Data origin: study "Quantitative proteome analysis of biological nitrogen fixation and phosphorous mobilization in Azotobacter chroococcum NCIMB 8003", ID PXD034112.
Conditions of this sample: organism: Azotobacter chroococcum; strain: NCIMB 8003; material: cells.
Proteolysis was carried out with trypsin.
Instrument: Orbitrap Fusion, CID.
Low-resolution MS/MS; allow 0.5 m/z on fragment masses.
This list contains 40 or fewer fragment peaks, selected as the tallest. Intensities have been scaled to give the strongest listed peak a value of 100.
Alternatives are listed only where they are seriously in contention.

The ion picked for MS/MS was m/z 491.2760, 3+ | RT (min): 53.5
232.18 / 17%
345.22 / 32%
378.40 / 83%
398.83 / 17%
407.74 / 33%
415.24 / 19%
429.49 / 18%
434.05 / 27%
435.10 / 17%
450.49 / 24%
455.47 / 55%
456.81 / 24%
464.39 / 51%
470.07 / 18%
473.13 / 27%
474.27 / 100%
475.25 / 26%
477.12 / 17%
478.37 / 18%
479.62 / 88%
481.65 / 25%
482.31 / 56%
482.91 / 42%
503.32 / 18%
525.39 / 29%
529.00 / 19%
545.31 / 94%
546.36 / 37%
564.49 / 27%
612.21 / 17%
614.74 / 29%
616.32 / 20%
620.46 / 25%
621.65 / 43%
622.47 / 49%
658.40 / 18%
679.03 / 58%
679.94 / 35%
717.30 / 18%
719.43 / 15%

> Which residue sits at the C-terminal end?
Arginine [R].

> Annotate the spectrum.
232.18 = y2, 345.22 = y3, 378.40 = y7++, 398.83 = b7-H2O++, 407.74 = b7++, 464.39 = b8++, 474.27 = y4, 475.25 = y4 M+1, 545.31 = y5, 546.36 = y5 M+1, 564.49 = b10++, 616.32 = y11++, 658.40 = y6, 717.30 = b6

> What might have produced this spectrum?
QLKMESPLAELGR
Confidence in the match: 0.99
Other possibilities: none found

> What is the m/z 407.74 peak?
m/z 407.74 corresponds to b7++, i.e. the first 7 residues (QLKMESP), charge 2+.

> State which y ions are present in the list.
y2, y3, y4, y5, y6, y7 and y11.

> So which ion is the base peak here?
m/z 474.27 represents y4, namely the last 4 residues (ELGR), charge 1+.

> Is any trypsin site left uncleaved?
1 left uncut: after K3.